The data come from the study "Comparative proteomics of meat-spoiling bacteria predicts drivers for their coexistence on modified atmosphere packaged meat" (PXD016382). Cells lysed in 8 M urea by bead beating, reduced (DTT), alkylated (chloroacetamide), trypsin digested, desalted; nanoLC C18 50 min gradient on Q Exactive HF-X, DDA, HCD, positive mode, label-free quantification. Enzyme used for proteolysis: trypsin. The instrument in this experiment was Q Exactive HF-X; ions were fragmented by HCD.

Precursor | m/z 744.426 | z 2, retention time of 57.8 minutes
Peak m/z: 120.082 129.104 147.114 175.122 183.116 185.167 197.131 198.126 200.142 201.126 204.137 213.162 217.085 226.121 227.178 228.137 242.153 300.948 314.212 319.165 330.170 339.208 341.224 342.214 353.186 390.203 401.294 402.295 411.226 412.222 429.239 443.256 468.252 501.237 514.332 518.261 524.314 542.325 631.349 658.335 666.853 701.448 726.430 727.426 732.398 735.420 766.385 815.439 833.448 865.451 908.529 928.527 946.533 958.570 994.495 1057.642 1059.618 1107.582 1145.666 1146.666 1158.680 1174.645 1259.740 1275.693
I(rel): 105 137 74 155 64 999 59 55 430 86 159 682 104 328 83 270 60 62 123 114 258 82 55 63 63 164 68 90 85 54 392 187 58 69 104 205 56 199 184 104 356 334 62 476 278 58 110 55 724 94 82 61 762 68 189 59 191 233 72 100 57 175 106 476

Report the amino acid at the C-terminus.
Lysine, symbol K.

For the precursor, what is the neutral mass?
1486.837 Da, where the mass equals 2 times (m/z − 1.00728).

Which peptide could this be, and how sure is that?
LVTDILTTLQADGK - fairly high, 90%

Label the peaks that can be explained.
129.104 -> y1-H2O, 147.114 -> y1, 183.116 -> int VT-H2O, 185.167 -> a2, 201.126 -> int VT, 204.137 -> y2, 213.162 -> b2, 217.085 -> int TD, 227.178 -> int IL, 242.153 -> int LQ, 314.212 -> b3, 319.165 -> y3, 330.170 -> int TDI, 390.203 -> y4, 411.226 -> b4-H2O, 429.239 -> b4, 443.256 -> int TDIL, 501.237 -> y5-NH3, 514.332 -> a5, 518.261 -> y5, 524.314 -> b5-H2O, 542.325 -> b5, 631.349 -> y6, 732.398 -> y7, 735.420 -> precursor-H2O++, 815.439 -> y8-H2O, 833.448 -> y8, 928.527 -> y9-H2O, 946.533 -> y9, 1059.618 -> y10, 1174.645 -> y11, 1275.693 -> y12

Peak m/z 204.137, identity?
m/z 204.137 is labelled y2, which refers to the last 2 residues (GK), charge 1+.